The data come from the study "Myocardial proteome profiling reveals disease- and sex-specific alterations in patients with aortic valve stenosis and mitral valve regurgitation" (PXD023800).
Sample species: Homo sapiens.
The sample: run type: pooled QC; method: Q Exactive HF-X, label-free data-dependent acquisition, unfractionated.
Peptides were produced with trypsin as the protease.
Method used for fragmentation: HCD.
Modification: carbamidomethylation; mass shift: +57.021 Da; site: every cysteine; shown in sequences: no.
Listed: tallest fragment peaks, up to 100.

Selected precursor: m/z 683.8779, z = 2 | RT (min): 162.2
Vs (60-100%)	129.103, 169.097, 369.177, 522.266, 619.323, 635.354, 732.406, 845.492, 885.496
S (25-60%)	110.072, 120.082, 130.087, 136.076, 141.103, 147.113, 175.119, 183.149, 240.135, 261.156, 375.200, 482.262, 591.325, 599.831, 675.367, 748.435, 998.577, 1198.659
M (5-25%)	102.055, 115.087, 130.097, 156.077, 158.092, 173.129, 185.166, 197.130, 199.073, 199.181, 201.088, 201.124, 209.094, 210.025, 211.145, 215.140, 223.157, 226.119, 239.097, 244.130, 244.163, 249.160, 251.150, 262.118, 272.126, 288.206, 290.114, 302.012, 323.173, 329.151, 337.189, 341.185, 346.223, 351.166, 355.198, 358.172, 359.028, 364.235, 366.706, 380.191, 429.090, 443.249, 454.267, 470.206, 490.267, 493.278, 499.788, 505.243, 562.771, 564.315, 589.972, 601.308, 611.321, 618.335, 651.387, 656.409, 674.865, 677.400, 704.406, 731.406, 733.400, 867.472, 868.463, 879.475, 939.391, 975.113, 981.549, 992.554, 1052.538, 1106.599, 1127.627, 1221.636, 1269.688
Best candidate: PAAELHLIFNNK
Probability correct: 99%
Modified residues: none
Chemical formula: C63H99N17O17
Calculated monoisotopic mass: 1365.7405 Da
Precursor mass error: +0.6 ppm
Matched intensity: 77%
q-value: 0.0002
Protein: Myomesin-3 (MYOM3, Q5VTT5)
Residues: 1033-1044
Protein's organism: Homo sapiens
Neutral mass: 1365.741 Da
Cleavage: one end was not made by the enzyme
Fragment annotation: 102.055 immonium E, 110.072 immonium H, 120.082 immonium F, 129.103 y1-18, 130.087 y1-17, 141.103 a2, 147.113 y1, 169.097 b2, 201.088 internal-AE, 223.157 internal-LH-28, 240.135 b3, 244.130 y2-17, 251.150 internal-LH, 261.156 y2, 262.118 internal-FN, 272.126 internal-AAE, 341.185 a4, 351.166 b4-18, 358.172 y3-17, 364.235 internal-LHL, 366.706 b7(2+), 369.177 b4, 375.200 y3, 380.191 internal-ELH, 443.249 y7(2+), 454.267 a5, 482.262 b5, 493.278 internal-ELHL, 499.788 y8(2+), 505.243 y4-17, 522.266 y4, 564.315 y9(2+), 591.325 y10-17(2+), 599.831 y10(2+), 601.308 b6-18, 618.335 y5-17, 619.323 b6, 635.354 y5, 674.865 precursor-18(2+), 675.367 precursor-17(2+), 704.406 a7, 731.406 y6-17, 732.406 b7, 748.435 y6, 845.492 b8, 868.463 y7-17, 885.496 y7, 981.549 y8-17, 992.554 b9, 998.577 y8, 1106.599 b10, 1127.627 y9, 1198.659 y10, 1269.688 y11